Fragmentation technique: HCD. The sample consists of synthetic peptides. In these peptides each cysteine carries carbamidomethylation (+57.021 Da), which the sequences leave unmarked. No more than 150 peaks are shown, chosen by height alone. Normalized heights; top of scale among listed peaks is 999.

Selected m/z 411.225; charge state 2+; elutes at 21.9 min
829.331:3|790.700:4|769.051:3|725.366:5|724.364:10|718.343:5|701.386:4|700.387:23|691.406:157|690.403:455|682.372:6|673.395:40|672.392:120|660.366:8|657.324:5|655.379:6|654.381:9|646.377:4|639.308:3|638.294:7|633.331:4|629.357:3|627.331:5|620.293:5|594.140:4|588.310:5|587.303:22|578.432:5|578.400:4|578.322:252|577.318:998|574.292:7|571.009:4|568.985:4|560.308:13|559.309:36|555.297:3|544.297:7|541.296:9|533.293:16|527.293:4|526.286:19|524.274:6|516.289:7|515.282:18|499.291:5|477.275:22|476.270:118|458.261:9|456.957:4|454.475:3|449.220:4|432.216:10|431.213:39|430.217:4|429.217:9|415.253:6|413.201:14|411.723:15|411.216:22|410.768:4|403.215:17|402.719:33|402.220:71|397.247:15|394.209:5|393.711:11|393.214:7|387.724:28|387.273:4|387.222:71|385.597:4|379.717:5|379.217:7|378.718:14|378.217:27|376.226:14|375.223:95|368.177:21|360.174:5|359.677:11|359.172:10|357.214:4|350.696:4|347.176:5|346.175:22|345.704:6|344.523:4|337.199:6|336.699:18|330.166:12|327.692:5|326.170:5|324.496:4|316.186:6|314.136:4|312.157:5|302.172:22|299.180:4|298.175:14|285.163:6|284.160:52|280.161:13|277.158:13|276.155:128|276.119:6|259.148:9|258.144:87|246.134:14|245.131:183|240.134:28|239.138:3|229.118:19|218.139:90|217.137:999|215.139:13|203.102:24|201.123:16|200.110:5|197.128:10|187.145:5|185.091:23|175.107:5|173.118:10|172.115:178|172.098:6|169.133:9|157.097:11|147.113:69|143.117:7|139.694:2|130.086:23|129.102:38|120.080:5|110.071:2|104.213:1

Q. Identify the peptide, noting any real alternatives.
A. {"MLTTVEK": 0.99}

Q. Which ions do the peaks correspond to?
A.
ion	m/z
y1-H2O	129.102
y1-NH3	130.086
y1	147.113
int(TT-CO)	175.107
int(TT-H2O)	185.091
int(LT-CO)	187.145
int(LT-H2O)	197.128
int(TV)	201.123
int(TT)	203.102
int(LT)	215.139
a2	217.137
a2 13C	218.139
int(VE)	229.118
b2	245.131
b2 13C	246.134
y2-H2O	258.144
y2-H2O 13C	259.148
y2	276.155
y2 13C	277.158
y5-H2O++	280.161
int(TTV-H2O)	284.160
int(TTV-H2O) 13C	285.163
int(LTT-H2O)	298.175
int(LTT-H2O) 13C	299.180
int(TTV)	302.172
int(TVE-H2O)	312.157
int(LTT)	316.186
int(TVE)	330.166
y6-H2O++	336.699
y6-H2O++ 13C	337.199
y6++	345.704
b3	346.175
b3 13C	347.176
y3-H2O	357.214
y3	375.223
y3 13C	376.226
precursor-H2O++	402.220
precursor-H2O++ 13C	402.719
int(LTTV)	415.253
b4-H2O	429.217
b4-H2O 13C	430.217
int(TTVE)	431.213
int(TTVE) 13C	432.216
y4-H2O	458.261
y4	476.270
y4 13C	477.275
y5-H2O	559.309
y5-H2O 13C	560.308
y5	577.318
y5 13C	578.322
b6-H2O	657.324
y6-H2O	672.392
y6-H2O 13C	673.395
y6	690.403
y6 13C	691.406

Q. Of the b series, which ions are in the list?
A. b2 and b3.